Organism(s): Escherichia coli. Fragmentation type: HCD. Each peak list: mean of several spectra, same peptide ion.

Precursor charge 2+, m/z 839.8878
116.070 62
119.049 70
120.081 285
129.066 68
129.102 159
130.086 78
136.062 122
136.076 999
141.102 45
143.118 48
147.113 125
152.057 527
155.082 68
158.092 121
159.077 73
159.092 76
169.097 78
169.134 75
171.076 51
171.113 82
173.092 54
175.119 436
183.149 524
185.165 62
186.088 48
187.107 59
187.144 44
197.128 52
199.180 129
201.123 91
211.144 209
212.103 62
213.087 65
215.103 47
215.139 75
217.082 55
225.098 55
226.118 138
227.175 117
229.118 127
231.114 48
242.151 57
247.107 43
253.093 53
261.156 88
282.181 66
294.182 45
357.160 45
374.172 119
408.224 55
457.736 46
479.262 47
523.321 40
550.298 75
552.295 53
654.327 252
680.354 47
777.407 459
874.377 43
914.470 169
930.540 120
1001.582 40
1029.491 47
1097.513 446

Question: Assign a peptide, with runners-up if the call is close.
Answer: E(-18.01)YVEFDHPQMFVR
Probability: 99%
Next best: none found

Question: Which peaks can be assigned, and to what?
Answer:
| m/z | ion |
|---|---|
| 120.081 | imm(F) |
| 136.076 | imm(Y) |
| 158.092 | y(1)-NH3 |
| 175.119 | y(1) |
| 247.107 | a(2) |
| 357.160 | PQM internal |
| 374.172 | b(3) |
| 457.736 | y(7)^2+ |
| 552.295 | y(4) |
| 680.354 | y(5) |
| 777.407 | y(6) |
| 914.470 | y(7) |
| 1029.491 | y(8) |

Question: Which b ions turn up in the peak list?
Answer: b3.

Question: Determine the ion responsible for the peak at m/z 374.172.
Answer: m/z 374.172 is assigned as b(3), that is, the first 3 residues (EYV), charge 1+.

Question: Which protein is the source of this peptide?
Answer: Trimethylamine-N-oxide reductase 1 (torA, P33225), residues 619 to 631.